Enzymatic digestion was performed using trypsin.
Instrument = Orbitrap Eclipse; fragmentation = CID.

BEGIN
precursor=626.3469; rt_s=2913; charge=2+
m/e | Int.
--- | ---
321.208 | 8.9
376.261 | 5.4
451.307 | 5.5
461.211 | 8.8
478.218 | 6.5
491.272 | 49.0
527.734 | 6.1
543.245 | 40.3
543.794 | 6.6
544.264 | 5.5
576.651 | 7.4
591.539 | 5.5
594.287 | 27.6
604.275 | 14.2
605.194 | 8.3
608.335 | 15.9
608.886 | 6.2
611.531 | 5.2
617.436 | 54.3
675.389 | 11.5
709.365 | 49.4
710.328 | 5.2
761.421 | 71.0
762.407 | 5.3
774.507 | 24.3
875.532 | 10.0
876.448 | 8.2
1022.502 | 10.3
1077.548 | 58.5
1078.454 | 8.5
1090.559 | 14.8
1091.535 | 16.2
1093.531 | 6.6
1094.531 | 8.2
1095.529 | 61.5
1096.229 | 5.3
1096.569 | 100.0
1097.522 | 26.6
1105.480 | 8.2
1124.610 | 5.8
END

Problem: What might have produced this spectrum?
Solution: (tmtpro)-ADLAVTSDR
Probability: 99%

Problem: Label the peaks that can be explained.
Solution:
* 478.218 = y4
* 761.421 = y7
* 876.448 = y8
* 376.261 = b1
* 491.272 = b2
* 675.389 = b4
* 875.532 = b6
* 1077.548 = b8
* 461.211 = y4-17